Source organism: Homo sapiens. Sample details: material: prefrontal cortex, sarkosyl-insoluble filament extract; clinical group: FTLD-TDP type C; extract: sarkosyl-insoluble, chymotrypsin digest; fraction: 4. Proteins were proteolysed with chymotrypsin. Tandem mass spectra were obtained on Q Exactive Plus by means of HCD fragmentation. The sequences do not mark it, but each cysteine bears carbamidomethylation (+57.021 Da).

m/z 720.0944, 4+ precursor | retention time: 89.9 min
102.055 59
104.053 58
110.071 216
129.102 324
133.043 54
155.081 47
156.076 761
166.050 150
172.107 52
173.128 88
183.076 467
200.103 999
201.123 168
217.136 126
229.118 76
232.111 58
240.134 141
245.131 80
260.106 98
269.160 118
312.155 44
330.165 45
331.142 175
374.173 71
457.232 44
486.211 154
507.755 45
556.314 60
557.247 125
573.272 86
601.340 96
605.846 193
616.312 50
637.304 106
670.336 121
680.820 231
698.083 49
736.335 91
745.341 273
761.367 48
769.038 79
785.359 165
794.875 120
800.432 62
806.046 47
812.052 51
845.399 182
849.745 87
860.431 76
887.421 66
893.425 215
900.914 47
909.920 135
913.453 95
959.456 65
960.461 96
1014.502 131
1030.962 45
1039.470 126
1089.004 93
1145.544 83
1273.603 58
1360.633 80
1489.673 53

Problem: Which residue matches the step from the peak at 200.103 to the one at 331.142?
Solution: Difference 131.039, in line with methionine (M) (residue mass 131.040).

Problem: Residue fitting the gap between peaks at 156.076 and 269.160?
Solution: The observed gap, 113.084, agrees with the residue mass of leucine or isoleucine (L/I), 113.084.

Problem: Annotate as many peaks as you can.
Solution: 102.055 (immonium E); 104.053 (immonium M); 110.071 (immonium H); 133.043 (immonium C(cam)); 156.076 (y1); 172.107 (a2); 173.128 (int(TV-CO)); 183.076 (b2-NH3); 200.103 (b2); 201.123 (int(TV)); 217.136 (int(ML-CO)); 229.118 (int(VE)); 232.111 (int(QM-CO)); 245.131 (int(ML)); 260.106 (int(QM)); 269.160 (y2); 312.155 (int(VET-H2O)); 330.165 (int(VET)); 331.142 (b3); 374.173 (int(MLE)); 457.232 (y8²⁺); 486.211 (y4); 507.755 (y9²⁺); 557.247 (y5); 573.272 (b5); 637.304 (y12²⁺); 670.336 (y6); 680.820 (y13²⁺); 736.335 (y14-H2O²⁺); 745.341 (y14²⁺); 769.038 (y21³⁺); 785.359 (y7); 794.875 (y15²⁺); 800.432 (b7); 812.052 (y22³⁺); 845.399 (y16²⁺); 849.745 (y23³⁺); 893.425 (y24³⁺); 900.914 (y17-H2O²⁺); 909.920 (y17²⁺); 913.453 (y8); 959.456 (y18²⁺); 960.461 (b8); 1014.502 (y9); 1030.962 (y19-NH3²⁺); 1039.470 (y19²⁺); 1089.004 (y20²⁺); 1145.544 (y10); 1273.603 (y12); 1360.633 (y13); 1489.673 (y14)

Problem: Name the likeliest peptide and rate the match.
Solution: AQMLEKVCVETVESGAMTKDLAGCIH - 99%

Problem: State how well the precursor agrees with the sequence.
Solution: By calculation the m/z is 720.0958, which means an error of -1.9 ppm.

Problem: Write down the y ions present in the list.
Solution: y1, y2, y4, y5, y6, y7, y8, y9, y10, y12, y13, y14, y15, y16, y17, y18, y19, y20, y21, y22, y23 and y24.

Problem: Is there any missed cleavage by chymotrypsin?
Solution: It contains 2, located after L4 and L21.